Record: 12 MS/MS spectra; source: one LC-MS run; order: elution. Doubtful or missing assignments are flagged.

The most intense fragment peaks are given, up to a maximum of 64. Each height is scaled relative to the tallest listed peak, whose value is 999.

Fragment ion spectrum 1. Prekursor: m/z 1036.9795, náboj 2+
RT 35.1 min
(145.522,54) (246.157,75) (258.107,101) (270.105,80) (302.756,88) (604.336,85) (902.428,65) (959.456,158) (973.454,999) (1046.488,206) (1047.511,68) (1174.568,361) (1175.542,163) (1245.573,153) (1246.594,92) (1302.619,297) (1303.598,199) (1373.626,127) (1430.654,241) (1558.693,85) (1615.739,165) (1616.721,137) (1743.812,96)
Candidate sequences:
#1 DAAAGAGGAGAGAGASGGGGGGGGSAVAR as its M+1 isotope 0.90
Protein match: Arp2/3 complex 41 kDa subunit (CHLRE_16g648100v5, A0A2K3CSQ7) | Taxon: Chlamydomonas reinhardtii | Residues the ladder does not order: D1-A3, G5-A6, G8-A9, G14-A15, G18-V27, A28-R29
Matched peaks: 246.157 [y2+], 902.428 [y12+], 959.456 [y13+], 1046.488 [y14+], 1174.568 [y16+], 1245.573 [y17+], 1302.619 [y18+], 1373.626 [y19+], 1430.654 [y20+], 1558.693 [y22+], 1615.739 [y23+], 1743.812 [y25+], 258.107 [b3+]

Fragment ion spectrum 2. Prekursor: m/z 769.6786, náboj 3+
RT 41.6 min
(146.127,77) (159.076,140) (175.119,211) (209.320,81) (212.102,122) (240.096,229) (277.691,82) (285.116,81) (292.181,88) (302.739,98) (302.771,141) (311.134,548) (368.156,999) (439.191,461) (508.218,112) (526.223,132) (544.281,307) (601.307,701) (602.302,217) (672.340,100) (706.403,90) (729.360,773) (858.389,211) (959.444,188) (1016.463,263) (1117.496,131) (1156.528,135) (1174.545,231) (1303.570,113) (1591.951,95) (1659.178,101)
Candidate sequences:
#1 QQAGASSSGTGAEGTGTEGAGPGSGAR as its M+1 isotope 0.75
#2 Q[Deamidated]QAGASSSGTGAEGTGTEGAGPGSGAR 0.15
Either deamidation, or the instrument picked a heavier isotope.
Protein match: C3H1-type domain-containing protein (CHLRE_12g499451v5, A0A2K3D3D5) | Taxon: Chlamydomonas reinhardtii
Matched peaks (top candidate): 175.119 [y1+], 544.281 [y6+], 601.307 [y7+], 672.340 [y8+], 729.360 [y9+], 959.444 [y11+], 1016.463 [y12+], 1174.545 [y14+], 1303.570 [y15+], 1156.528 [y14-H2O+], 240.096 [b2-NH3+], 311.134 [b3-NH3+], 368.156 [b4-NH3+], 439.191 [b5-NH3+], 526.223 [b6-NH3+], 159.076 [internal AS], 212.102 [internal GPG]

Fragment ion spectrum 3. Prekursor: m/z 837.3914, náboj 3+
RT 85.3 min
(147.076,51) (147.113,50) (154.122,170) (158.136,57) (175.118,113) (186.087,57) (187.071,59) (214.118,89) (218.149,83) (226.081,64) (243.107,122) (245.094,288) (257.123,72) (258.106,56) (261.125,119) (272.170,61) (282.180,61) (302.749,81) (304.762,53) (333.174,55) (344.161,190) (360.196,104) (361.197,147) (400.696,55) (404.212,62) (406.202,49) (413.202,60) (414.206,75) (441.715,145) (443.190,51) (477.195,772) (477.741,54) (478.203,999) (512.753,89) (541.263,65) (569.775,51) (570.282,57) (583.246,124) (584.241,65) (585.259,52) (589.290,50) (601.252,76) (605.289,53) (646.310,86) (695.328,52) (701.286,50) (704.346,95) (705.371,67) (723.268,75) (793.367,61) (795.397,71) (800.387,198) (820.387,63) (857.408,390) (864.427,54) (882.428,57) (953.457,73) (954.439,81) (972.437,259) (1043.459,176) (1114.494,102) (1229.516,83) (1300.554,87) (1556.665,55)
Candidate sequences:
#1 NQTADAPLAAAGGAADAADGPGGGGAADAK as its M+1 isotope 0.99
Protein match: Protease Do-like PDZ domain-containing protein (CHLRE_13g579901v5, A0A2K3D0A8) | Taxon: Chlamydomonas reinhardtii | Residues the ladder does not order: N1-Q2, A4-A6, P7-A9, A11-A14, P21-G22, G24-A26
Matched peaks: 147.113 [y1+], 218.149 [y2+], 333.174 [y3+], 404.212 [y4+], 589.290 [y7+], 646.310 [y8+], 800.387 [y10+], 400.696 [y10++], 857.408 [y11+], 972.437 [y12+], 1043.459 [y13+], 1114.494 [y14+], 1229.516 [y15+], 1300.554 [y16+], 1556.665 [y20+], 243.107 [b2+], 344.161 [b3+], 601.252 [b6+], 882.428 [b9+], 953.457 [b10+], 954.439 [y12-H2O+], 478.203 [y12-NH3++], 226.081 [b2-NH3+], 583.246 [b6-H2O+], 793.367 [b8-H2O+], 864.427 [b9-H2O+], 186.087 [internal AGG], 187.071 [internal AD], 214.118 [internal AAA], 257.123 [internal AAGG], 258.106 [internal ADA], 282.180 [internal APL]

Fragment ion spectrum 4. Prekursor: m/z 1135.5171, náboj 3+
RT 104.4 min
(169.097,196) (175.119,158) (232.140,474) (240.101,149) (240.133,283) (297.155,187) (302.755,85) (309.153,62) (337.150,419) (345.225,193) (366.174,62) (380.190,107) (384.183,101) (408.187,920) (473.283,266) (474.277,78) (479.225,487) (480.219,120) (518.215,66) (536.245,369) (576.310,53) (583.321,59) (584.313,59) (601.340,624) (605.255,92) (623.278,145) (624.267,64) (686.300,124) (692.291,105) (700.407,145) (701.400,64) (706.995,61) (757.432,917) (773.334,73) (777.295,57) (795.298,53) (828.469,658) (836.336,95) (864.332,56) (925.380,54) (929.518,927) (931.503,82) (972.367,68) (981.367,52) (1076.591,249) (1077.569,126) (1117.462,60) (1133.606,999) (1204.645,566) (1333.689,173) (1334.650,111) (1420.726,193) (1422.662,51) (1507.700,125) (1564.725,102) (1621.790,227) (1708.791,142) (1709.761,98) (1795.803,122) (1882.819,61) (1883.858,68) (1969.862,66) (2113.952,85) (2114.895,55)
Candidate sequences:
#1 QQPAAGSSSGASSSSGSSSSSGGSSEAGFTAGVQQLGR as its M+1 isotope 0.90
Protein match: Uncharacterized protein (CHLRE_02g099800v5, A0A2K3E286) | Taxon: Chlamydomonas reinhardtii | Residues the ladder does not order: Q1-S21, G22-S24
Matched peaks: 175.119 [y1+], 232.140 [y2+], 345.225 [y3+], 473.283 [y4+], 601.340 [y5+], 700.407 [y6+], 757.432 [y7+], 828.469 [y8+], 929.518 [y9+], 1076.591 [y10+], 1133.606 [y11+], 1204.645 [y12+], 1333.689 [y13+], 1420.726 [y14+], 1621.790 [y17+], 584.313 [y5-NH3+], 240.101 [b2-NH3+], 337.150 [b3-NH3+], 408.187 [b4-NH3+], 479.225 [b5-NH3+], 536.245 [b6-NH3+], 623.278 [b7-NH3+], 169.097 [internal PA], 240.133 [internal PAA], 297.155 [internal QPA]

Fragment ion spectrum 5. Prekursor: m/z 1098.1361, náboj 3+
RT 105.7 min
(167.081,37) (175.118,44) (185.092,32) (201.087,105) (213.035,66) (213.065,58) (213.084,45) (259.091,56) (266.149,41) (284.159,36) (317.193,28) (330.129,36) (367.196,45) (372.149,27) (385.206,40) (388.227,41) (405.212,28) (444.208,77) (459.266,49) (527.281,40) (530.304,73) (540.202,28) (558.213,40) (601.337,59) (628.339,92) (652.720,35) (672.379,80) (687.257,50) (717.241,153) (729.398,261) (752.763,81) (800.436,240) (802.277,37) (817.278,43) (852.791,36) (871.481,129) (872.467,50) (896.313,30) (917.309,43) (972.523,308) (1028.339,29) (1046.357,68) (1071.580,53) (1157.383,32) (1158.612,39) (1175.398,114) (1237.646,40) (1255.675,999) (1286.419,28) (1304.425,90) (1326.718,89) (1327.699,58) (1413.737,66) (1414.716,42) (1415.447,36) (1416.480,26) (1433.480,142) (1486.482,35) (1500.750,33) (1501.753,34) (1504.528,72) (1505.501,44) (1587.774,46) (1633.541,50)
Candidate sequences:
#1 AAGGDGEEDDEEEEAEASSSAPSVTAAGAAAAAAAR as its M+1 isotope 0.99
Protein match: Radical SAM core domain-containing protein (CHLRE_01g028450v5, A0A2K3E6Q5) | Taxon: Chlamydomonas reinhardtii | Residues the ladder does not order: A1-D5, G6-E7, A17-S18
Matched peaks: 175.118 [y1+], 317.193 [y3+], 388.227 [y4+], 459.266 [y5+], 530.304 [y6+], 601.337 [y7+], 672.379 [y8+], 729.398 [y9+], 800.436 [y10+], 871.481 [y11+], 972.523 [y12+], 1071.580 [y13+], 1158.612 [y14+], 1255.675 [y15+], 628.339 [y15++], 1326.718 [y16+], 1413.737 [y17+], 1500.750 [y18+], 372.149 [b5+], 558.213 [b7+], 687.257 [b8+], 802.277 [b9+], 917.309 [b10+], 1046.357 [b11+], 1175.398 [b12+], 1304.425 [b13+], 1433.480 [b14+], 1504.528 [b15+], 1633.541 [b16+], 1237.646 [y15-H2O+], 540.202 [b7-H2O+], 1028.339 [b11-H2O+], 1157.383 [b12-H2O+], 1286.419 [b13-H2O+], 1415.447 [b14-H2O+], 1486.482 [b15-H2O+], 167.081 [internal PS-H2O], 185.092 [internal PS], 201.087 [internal EA], 259.091 [internal EE], 266.149 [internal PSV-H2O], 284.159 [internal PSV], 330.129 [internal EEA], 385.206 [internal PSVT], 527.281 [internal PSVTAA], 1501.753 [y18+ isotope]

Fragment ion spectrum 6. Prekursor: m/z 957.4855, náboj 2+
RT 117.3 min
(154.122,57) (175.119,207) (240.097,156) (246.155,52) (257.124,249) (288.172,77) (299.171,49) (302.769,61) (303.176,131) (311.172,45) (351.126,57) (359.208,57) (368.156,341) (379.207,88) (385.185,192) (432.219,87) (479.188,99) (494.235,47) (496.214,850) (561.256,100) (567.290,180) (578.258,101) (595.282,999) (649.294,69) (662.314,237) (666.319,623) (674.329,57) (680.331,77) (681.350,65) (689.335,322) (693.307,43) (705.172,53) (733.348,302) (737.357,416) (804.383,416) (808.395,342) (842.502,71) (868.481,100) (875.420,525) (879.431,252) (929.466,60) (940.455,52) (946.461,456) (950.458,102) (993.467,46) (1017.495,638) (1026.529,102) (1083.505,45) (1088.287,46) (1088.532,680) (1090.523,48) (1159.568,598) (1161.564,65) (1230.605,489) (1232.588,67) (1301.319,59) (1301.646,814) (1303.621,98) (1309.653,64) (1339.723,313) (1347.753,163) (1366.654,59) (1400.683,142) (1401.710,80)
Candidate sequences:
#1 QQQQVAAAAAAAAATEEQR as its M+1 isotope 0.98
Protein match: GrpE protein homolog (CHLRE_14g632000v5, A0A2K3CYR7) | Taxon: Chlamydomonas reinhardtii | Residues the ladder does not order: Q4-V5
Matched peaks: 175.119 [y1+], 303.176 [y2+], 432.219 [y3+], 561.256 [y4+], 662.314 [y5+], 733.348 [y6+], 804.383 [y7+], 875.420 [y8+], 946.461 [y9+], 1017.495 [y10+], 1088.532 [y11+], 1159.568 [y12+], 1230.605 [y13+], 1301.646 [y14+], 257.124 [b2+], 385.185 [b3+], 240.097 [b2-NH3+], 368.156 [b3-NH3+], 496.214 [b4-NH3+], 595.282 [b5-NH3+], 666.319 [b6-NH3+], 737.357 [b7-NH3+], 808.395 [b8-NH3+], 879.431 [b9-NH3+], 950.458 [b10-NH3+], 299.171 [internal QVA]

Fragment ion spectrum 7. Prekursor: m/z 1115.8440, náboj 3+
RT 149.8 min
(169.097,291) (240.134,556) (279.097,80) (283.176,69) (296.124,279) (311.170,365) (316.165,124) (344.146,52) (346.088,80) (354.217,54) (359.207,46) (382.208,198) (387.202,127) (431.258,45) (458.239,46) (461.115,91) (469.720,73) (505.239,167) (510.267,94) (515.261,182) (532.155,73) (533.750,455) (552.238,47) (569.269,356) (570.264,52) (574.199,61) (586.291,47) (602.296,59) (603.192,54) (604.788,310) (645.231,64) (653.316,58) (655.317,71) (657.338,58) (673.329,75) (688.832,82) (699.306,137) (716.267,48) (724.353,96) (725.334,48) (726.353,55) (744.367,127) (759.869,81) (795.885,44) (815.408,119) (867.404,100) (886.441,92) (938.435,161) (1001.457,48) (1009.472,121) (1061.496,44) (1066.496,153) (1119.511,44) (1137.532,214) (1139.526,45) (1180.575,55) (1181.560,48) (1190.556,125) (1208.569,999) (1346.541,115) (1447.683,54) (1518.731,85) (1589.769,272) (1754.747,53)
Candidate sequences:
#1 FPDGPGGAPAAAGAAPAAAAPAFAQSAAAADDDDLYN as its M+2 isotope 0.85
Protein match: Uncharacterized protein (CHLRE_06g269950v5, A8HW56) | Taxon: Chlamydomonas reinhardtii | Residues the ladder does not order: F1-A8, P9-A10, P16-A18, P21-L35, Y36-N37
Matched peaks: 296.124 [y2+], 1754.747 [y17+], 699.306 [b8+], 867.404 [b10+], 938.435 [b11+], 1009.472 [b12+], 1066.496 [b13+], 1137.532 [b14+], 1208.569 [b15+], 1447.683 [b18+], 1518.731 [b19+], 1589.769 [b20+], 279.097 [y2-NH3+], 1119.511 [b14-H2O+], 1190.556 [b15-H2O+], 1180.575 [a15+], 240.134 [internal APA], 311.170 [internal APAA], 316.165 [internal PAF], 344.146 [internal DDL], 346.088 [internal DDD], 382.208 [internal PAAAA], 387.202 [internal APAF], 461.115 [internal DDDD], 515.261 [internal PAFAQ], 602.296 [internal PAFAQS]

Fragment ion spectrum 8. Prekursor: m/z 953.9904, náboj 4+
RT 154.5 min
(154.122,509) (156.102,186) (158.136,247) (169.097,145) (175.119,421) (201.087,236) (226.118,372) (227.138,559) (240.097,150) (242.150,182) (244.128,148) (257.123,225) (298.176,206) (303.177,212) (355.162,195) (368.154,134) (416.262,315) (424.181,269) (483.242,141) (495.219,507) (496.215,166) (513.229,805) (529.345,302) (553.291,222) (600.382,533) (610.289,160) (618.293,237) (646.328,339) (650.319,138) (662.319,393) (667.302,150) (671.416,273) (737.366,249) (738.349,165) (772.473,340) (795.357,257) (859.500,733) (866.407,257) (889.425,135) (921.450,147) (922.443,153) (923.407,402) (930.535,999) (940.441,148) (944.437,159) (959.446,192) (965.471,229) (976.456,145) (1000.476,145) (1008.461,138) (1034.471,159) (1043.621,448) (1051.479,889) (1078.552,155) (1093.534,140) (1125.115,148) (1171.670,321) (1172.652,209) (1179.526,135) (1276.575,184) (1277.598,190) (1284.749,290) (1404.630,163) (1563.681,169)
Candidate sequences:
#1 EASPGAPPSEQQQQQPQQQQQQVLQLASTAALLQR as its M+1 isotope 0.85
Protein match: Nas2 N-terminal domain-containing protein (CHLRE_04g226950v5, A0A2K3DUP6) | Taxon: Chlamydomonas reinhardtii | Residues the ladder does not order: E1-A2, S3-A6, P8-E10, P16-V23
Matched peaks: 175.119 [y1+], 303.177 [y2+], 416.262 [y3+], 529.345 [y4+], 600.382 [y5+], 671.416 [y6+], 772.473 [y7+], 859.500 [y8+], 930.535 [y9+], 1043.621 [y10+], 1171.670 [y11+], 1284.749 [y12+], 1125.115 [y20++], 201.087 [b2+], 513.229 [b6+], 610.289 [b7+], 923.407 [b10+], 1051.479 [b11+], 1179.526 [b12+], 1563.681 [b15+], 424.181 [b5-H2O+], 495.219 [b6-H2O+], 169.097 [internal AP], 226.118 [internal QP], 242.150 [internal LQ], 244.128 [internal TAA], 257.123 [internal QQ], 667.302 [internal PPSEQQ], 738.349 [internal PQQQQQ]

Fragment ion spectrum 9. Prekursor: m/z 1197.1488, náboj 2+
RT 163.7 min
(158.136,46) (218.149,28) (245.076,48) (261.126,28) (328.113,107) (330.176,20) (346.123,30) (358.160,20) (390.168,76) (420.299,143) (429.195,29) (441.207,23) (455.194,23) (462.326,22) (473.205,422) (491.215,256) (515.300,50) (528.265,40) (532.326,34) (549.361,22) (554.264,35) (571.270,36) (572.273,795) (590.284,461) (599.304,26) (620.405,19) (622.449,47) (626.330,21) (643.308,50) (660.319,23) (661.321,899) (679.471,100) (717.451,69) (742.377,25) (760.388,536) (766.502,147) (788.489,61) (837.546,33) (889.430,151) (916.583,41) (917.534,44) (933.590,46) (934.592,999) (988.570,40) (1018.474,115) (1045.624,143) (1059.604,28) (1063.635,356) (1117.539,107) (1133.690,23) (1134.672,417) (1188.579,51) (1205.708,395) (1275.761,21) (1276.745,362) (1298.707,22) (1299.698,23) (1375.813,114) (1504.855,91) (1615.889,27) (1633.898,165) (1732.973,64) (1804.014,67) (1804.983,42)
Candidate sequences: no confident match

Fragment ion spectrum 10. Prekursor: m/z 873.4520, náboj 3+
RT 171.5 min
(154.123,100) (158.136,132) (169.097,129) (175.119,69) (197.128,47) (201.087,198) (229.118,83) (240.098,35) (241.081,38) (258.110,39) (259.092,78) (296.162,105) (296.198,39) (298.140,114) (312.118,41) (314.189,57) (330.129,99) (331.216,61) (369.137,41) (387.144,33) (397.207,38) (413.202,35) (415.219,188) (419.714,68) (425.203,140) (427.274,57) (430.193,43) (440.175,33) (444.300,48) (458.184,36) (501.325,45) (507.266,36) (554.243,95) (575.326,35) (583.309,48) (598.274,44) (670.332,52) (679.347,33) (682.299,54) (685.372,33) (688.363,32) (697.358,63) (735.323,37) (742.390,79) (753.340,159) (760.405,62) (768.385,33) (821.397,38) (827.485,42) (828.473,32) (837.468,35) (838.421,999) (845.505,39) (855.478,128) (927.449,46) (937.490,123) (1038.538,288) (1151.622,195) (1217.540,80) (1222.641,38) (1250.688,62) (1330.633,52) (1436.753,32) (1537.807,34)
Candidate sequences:
#1 QIAEEQAGGPVTDAVITVPAYFGQR as its M+1 isotope 0.65
#2 Q[Deamidated]IAEEQAGGPVTDAVITVPAYFGQR 0.25
Either deamidation, or the instrument picked a heavier isotope.
Protein match: Uncharacterized protein (CHLRE_10g439900v5, A0A2K3DAF7) | Taxon: Chlamydomonas reinhardtii
Matched peaks (top candidate): 175.119 [y1+], 507.266 [y4+], 670.332 [y5+], 838.421 [y7+], 419.714 [y7++], 937.490 [y8+], 1038.538 [y9+], 1151.622 [y10+], 1250.688 [y11+], 1436.753 [y13+], 1537.807 [y14+], 821.397 [y7-NH3+], 760.405 [y14-H2O++], 296.162 [b3-NH3+], 425.203 [b4-NH3+], 554.243 [b5-NH3+], 682.299 [b6-NH3+], 753.340 [b7-NH3+], 169.097 [internal PA], 197.128 [internal PV], 201.087 [internal AE], 240.098 [internal EQ-H2O], 241.081 [internal EE-H2O], 258.110 [internal EQ], 259.092 [internal EE], 312.118 [internal AEE-H2O], 330.129 [internal AEE], 413.202 [internal PVTD], 583.309 [internal PVTDAV]

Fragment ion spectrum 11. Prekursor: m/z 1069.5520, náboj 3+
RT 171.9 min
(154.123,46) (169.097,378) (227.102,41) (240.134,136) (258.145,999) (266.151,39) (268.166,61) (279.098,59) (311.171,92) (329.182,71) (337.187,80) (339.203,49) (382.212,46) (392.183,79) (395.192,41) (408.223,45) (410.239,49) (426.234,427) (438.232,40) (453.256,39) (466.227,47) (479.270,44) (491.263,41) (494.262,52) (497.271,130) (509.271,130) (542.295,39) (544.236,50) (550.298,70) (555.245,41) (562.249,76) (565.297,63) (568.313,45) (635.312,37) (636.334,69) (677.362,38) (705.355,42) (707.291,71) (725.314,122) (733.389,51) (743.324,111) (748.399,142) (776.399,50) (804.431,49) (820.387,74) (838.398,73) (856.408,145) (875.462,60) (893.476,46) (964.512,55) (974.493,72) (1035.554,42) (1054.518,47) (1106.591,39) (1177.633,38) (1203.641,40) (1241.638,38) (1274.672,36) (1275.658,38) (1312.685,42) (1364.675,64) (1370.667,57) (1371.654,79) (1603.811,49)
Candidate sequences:
#1 DYLSTYLPTPAAAPAAPEPAVAASAVAAAAPAPAA as its M+1 isotope 0.90
Protein match: glycerol-3-phosphate dehydrogenase (CHLRE_13g577450v5, A0A2K3D061) | Taxon: Chlamydomonas reinhardtii | Residues the ladder does not order: D1-Y2, S4-Y6, P8-T9, P10-A13, P14-A16, P17-A28, P33-A35
Matched peaks: 258.145 [y3+], 329.182 [y4+], 426.234 [y5+], 497.271 [y6+], 568.313 [y7+], 279.098 [b2+], 392.183 [b3+], 743.324 [b6+], 856.408 [b7+], 1054.518 [b9+], 1364.675 [b13+], 1603.811 [b16+], 240.134 [y3-H2O+], 311.171 [y4-H2O+], 562.249 [b5-H2O+], 725.314 [b6-H2O+], 838.398 [b7-H2O+], 169.097 [internal PA], 227.102 [internal PE], 266.151 [internal PAP], 268.166 [internal PAV], 337.187 [internal PAAP], 339.203 [internal PAVA], 395.192 [internal APEP], 408.223 [internal PAAAP], 410.239 [internal PAVAA], 438.232 [internal PTPAA], 466.227 [internal PAAPE], 494.262 [internal PEPAV], 509.271 [internal PTPAAA], 565.297 [internal PEPAVA]

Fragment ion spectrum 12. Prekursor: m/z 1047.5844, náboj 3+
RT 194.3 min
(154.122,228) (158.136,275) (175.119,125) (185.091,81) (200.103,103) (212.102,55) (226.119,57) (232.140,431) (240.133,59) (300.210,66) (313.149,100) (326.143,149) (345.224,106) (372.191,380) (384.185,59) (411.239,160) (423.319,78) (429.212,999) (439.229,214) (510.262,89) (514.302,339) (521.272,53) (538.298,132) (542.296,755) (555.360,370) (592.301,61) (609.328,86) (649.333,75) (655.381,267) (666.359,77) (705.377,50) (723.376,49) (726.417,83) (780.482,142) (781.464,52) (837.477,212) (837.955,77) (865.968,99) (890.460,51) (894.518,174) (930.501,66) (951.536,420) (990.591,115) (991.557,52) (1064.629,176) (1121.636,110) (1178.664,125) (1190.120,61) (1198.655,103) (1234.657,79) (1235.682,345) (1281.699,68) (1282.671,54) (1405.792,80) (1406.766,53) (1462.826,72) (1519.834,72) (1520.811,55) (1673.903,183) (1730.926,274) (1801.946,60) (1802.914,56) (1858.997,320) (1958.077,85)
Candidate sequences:
#1 QLFGLIAPNNLVGAGPGGGGLGGGLGGGPQPLIGR as its M+2 isotope 0.35
#2 Q[Deamidated]LFGLIAPNNLVGAGPGGGGLGGGLGGGPQPLIGR as its M+1 isotope 0.25
#3 QLFGLIAPNN[Deamidated]LVGAGPGGGGLGGGLGGGPQPLIGR as its M+1 isotope 0.20
#4 QLFGLIAPN[Deamidated]NLVGAGPGGGGLGGGLGGGPQPLIGR as its M+1 isotope 0.15
Either deamidation, or the instrument picked a heavier isotope.
Protein match: Nuclear pore protein (CHLRE_17g717800v5, A0A2K3CQ27) | Taxon: Chlamydomonas reinhardtii
Matched peaks (top candidate): 175.119 [y1+], 232.140 [y2+], 345.224 [y3+], 555.360 [y5+], 780.482 [y7+], 894.518 [y9+], 951.536 [y10+], 1064.629 [y11+], 1121.636 [y12+], 1178.664 [y13+], 1235.682 [y14+], 1405.792 [y16+], 1462.826 [y17+], 1519.834 [y18+], 1673.903 [y20+], 1730.926 [y21+], 865.968 [y21++], 1801.946 [y22+], 1858.997 [y23+], 1958.077 [y24+], 1198.655 [y28++], 1190.120 [y28-NH3++], 372.191 [b3-NH3+], 429.212 [b4-NH3+], 542.296 [b5-NH3+], 655.381 [b6-NH3+], 726.417 [b7-NH3+], 212.102 [internal PN], 226.119 [internal PQ], 326.143 [internal PNN], 439.229 [internal PNNL], 538.298 [internal PNNLV]

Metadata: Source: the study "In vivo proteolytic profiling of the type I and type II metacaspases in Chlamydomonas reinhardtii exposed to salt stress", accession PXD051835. The sample was obtained from Chlamydomonas reinhardtii. The sample: material: cells; extract: N-terminal peptides enriched by strong cation exchange; mix: wild type (light label) and metacaspase mutant (heavy label). Digestion of the proteins employed trypsin. Instrument: Q Exactive HF; fragmentation: HCD.